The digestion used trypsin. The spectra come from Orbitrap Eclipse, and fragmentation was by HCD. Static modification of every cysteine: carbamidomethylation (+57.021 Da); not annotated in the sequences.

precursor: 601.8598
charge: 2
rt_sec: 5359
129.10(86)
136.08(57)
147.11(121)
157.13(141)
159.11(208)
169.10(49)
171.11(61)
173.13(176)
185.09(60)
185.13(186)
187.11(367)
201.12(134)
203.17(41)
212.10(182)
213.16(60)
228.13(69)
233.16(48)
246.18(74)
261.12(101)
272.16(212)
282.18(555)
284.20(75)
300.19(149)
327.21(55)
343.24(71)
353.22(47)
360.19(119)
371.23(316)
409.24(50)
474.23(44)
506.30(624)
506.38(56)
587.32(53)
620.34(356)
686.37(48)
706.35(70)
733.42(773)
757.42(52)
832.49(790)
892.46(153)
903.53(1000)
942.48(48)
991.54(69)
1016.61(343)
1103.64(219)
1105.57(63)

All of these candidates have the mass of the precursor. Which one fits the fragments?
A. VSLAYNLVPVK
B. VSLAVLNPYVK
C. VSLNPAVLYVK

It is B, VSLAVLNPYVK.

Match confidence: confident
Labelled peaks: 147.11: y1 | 246.18: y2 | 409.24: y3 | 506.30: y4 | 620.34: y5 | 733.42: y6 | 832.49: y7 | 903.53: y8 | 1016.61: y9 | 1103.64: y10 | 187.11: b2 | 300.19: b3 | 371.23: b4 | 129.10: y1-18 | 169.10: b2-18 | 282.18: b3-18 | 353.22: b4-18 | 159.11: a2 | 343.24: a4 | 157.13: internal-LA-28 | 171.11: internal-AV | 173.13: internal-SL-28 | 185.13: internal-LA | 201.12: internal-SL | 212.10: internal-NP | 213.16: internal-VL | 228.13: internal-LN | 261.12: internal-PY | 272.16: internal-SLA | 284.20: internal-LAV | 360.19: internal-PYV | 474.23: internal-NPYV | 136.08: imm. Y